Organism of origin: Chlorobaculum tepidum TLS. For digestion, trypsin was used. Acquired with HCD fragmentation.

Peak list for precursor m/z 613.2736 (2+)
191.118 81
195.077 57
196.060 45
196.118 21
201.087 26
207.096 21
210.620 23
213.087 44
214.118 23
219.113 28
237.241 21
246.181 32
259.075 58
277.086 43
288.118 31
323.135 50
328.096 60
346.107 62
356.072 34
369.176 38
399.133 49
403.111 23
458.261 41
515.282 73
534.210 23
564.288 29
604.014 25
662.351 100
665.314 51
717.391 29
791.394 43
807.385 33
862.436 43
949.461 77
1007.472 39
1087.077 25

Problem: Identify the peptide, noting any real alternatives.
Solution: {"EM(+15.99)SAEFGPDVK": "firm"}

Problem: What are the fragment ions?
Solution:
* 213.087 = b2-CH4SO
* 246.181 = y2
* 259.075 = b2-H2O
* 277.086 = b2
* 288.118 = int(SAE)
* 346.107 = b3-H2O
* 369.176 = int(GPDV)
* 458.261 = y4
* 515.282 = y5
* 662.351 = y6
* 791.394 = y7
* 862.436 = y8
* 949.461 = y9

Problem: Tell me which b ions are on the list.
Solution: b2.

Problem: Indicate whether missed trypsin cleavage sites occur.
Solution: No site was missed.

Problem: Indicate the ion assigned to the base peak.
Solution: The peak at m/z 662.351 belongs to y6, i.e. the last 6 residues (FGPDVK), charge 1+.